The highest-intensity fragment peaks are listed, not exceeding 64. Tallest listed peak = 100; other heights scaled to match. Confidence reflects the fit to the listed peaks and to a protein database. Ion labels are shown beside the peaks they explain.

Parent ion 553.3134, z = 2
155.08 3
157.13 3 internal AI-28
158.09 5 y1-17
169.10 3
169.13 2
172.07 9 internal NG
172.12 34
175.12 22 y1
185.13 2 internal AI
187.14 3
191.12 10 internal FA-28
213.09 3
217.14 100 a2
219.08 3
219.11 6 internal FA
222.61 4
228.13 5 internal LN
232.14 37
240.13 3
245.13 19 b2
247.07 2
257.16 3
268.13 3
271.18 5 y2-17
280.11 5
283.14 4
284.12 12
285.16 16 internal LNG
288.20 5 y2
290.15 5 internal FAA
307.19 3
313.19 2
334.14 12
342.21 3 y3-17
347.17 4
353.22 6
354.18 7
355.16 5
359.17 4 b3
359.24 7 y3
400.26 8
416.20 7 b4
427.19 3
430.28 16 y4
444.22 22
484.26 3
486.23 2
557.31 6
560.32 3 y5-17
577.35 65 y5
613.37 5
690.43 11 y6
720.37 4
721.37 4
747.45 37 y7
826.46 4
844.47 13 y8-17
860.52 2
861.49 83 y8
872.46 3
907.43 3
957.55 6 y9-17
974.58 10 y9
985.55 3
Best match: MLNGIFAAIR
How sure: confident
Close rivals: none found
PTMs: none
Theoretical neutral mass: 1104.6114 Da
Error: +0.8 ppm
Source protein: Vitamin B12-dependent ribonucleotide reductase (nrdJ, Q5LRJ1)
Precursor neutral mass: 1104.612 Da

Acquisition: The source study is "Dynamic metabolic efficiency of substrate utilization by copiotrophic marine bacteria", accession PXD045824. Organisms in this study: Alteromonas macleodii and Ruegeria pomeroyi DSS-3. Sample conditions: strain: DSS-3; material: cells; medium: glucose + acetate. Cleavage enzyme: trypsin. The data come from Orbitrap Fusion.